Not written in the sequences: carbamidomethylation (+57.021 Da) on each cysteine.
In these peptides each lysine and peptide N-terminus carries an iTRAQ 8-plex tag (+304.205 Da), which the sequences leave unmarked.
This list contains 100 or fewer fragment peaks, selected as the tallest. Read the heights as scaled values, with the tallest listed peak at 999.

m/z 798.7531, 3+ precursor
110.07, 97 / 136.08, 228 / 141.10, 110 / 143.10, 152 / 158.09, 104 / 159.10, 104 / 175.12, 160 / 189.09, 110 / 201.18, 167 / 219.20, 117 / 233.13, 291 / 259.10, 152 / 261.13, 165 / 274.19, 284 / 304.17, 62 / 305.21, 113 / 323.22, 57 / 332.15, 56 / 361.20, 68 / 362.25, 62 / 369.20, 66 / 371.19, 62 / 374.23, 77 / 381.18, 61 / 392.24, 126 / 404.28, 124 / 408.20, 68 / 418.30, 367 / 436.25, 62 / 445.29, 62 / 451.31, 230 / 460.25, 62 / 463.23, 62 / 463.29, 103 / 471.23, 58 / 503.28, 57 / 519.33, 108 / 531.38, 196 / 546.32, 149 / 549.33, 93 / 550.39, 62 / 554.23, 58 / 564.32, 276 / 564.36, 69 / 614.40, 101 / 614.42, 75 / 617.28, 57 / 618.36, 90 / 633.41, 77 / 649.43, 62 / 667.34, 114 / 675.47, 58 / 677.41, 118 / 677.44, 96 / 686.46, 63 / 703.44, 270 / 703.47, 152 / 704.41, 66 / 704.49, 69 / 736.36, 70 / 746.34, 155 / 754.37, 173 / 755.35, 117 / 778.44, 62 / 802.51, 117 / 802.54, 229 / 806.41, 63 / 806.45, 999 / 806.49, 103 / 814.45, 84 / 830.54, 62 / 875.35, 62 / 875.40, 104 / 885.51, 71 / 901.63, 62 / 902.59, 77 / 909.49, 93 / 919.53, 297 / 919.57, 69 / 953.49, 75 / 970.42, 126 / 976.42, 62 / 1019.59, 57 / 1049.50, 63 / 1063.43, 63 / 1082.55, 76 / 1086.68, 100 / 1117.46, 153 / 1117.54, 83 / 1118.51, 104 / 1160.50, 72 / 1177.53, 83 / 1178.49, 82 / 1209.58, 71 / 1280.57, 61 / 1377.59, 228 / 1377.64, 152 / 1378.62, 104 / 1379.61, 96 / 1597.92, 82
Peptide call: ILTAVVQGMNSTEENNDVR
ID confidence: secure, 99%
Alternatives: -
Chemical formula: C92[13C]7H168N29[15N]O36S; Monoisotopic mass: 2393.2163 Da; Bond coverage: 12 of 18; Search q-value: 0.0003; Observed mass: 2393.237 Da
Fragment ions:
158.09,y1-NH3
175.12,y1
274.19,y2
305.21,whole tag
418.30,b1
531.38,b2
614.42,b3-H2O
675.47,a4
703.47,b4
746.34,y6
802.54,b5
875.40,y7
901.63,b6
976.42,y8
1086.68,b8
1160.50,y10-NH3
1177.53,y10

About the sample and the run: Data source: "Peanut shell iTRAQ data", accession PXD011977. The sample derives from Arachis hypogaea. Recorded for this sample: run type: fraction series; material: shell; extract: high-pH reversed-phase peptide fraction; itraq channels: mixed treatment conditions. The digesting enzyme was trypsin. Acquisition instrument: TripleTOF 5600.